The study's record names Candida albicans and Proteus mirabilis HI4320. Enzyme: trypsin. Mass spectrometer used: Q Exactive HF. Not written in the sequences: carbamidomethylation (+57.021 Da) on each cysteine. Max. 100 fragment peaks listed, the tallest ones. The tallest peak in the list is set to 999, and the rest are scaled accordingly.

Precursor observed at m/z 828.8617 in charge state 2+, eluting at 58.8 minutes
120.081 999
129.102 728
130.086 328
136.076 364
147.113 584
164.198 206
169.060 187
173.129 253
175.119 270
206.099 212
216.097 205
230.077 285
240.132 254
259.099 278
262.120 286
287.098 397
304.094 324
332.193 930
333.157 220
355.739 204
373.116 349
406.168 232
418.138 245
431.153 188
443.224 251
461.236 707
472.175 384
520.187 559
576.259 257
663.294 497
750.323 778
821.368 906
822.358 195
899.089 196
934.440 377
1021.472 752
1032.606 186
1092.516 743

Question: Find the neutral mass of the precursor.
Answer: Take the m/z, subtract 1.00728, multiply what remains by 2, and you get 1655.709 Da.

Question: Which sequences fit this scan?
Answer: MGDNFASLASSDEGQK
Match probability: 99%

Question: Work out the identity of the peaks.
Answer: immonium F at 120.081; y1-H2O+ at 129.102; y1-NH3+ at 130.086; y1+ at 147.113; internal-DN at 230.077; internal-NF at 262.120; internal-GDN at 287.098; b3+ at 304.094; y3+ at 332.193; internal-NFA at 333.157; b4+ at 418.138; y4-H2O+ at 443.224; y4+ at 461.236; y5+ at 576.259; y6+ at 663.294; y7+ at 750.323; y8+ at 821.368; y9+ at 934.440; y10+ at 1021.472; y11+ at 1092.516

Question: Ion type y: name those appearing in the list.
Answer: y1, y3, y4, y5, y6, y7, y8, y9, y10 and y11.